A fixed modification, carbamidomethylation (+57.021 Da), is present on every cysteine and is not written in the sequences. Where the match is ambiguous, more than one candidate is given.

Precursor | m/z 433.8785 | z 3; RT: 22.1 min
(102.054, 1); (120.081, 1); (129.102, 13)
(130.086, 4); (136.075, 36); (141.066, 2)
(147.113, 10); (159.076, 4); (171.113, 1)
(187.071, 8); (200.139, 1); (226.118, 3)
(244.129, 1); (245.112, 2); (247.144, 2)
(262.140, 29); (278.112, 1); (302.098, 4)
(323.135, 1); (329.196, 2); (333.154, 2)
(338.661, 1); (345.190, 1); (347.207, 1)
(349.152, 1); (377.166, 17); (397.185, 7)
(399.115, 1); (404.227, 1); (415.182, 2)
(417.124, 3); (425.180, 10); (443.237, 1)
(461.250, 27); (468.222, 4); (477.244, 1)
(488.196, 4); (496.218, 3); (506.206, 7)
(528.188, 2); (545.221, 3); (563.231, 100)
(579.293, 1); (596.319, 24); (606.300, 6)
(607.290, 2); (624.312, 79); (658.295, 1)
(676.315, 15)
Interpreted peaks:
147.113	y1+ +K
262.140	y2+ +D
377.166	y3+ +D
506.206	y4+ +E
563.231	y5+ +G
676.315	y6+ +L
338.661	y6++
200.139	b2+ +KA
347.207	b3+ +F
404.227	b4+ +G
461.250	b5+ +G
624.312	b6+ +Y
129.102	y1-H2O+
130.086	y1-NH3+
244.129	y2-H2O+
245.112	y2-NH3+
488.196	y4-H2O+
545.221	y5-H2O+
658.295	y6-H2O+
329.196	b3-H2O+
443.237	b5-H2O+
606.300	b6-H2O+
607.290	b6-NH3+
596.319	a6+
159.076	internal-GE-CO
171.113	internal-LG
187.071	internal-GE
278.112	internal-GGY
302.098	internal-GED
333.154	internal-AFGG
415.182	internal-LGED
417.124	internal-GEDD
425.180	internal-FGGY
102.054	imm. E
120.081	imm. F
136.075	imm. Y
Peptide call: KAFGGYLGEDDK - 99%
Formula: C58H86N14O20
Theoretical neutral mass: 1298.6143 Da
Error: -0.5 ppm
Intensity explained: 93%
Backbone bonds with an ion: 10 of 11
Taxon: Sordaria macrospora
Observed mass: 1298.614 Da
Residues the ladder does not order: K1-A2

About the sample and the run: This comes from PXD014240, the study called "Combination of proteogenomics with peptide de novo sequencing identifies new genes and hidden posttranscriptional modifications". The biological material was derived from Sordaria macrospora. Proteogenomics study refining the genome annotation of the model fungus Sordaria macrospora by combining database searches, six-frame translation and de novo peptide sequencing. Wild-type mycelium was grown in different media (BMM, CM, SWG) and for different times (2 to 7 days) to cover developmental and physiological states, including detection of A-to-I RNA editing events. Experimental condition: strain: R19027 (wild type); genotype: wild type; genome: PRJNA391581; material: mycelium; time: 7 days; medium: BMM liquid medium; method: trypsin digestion, pH 8. Proteins were subjected to digestion with trypsin.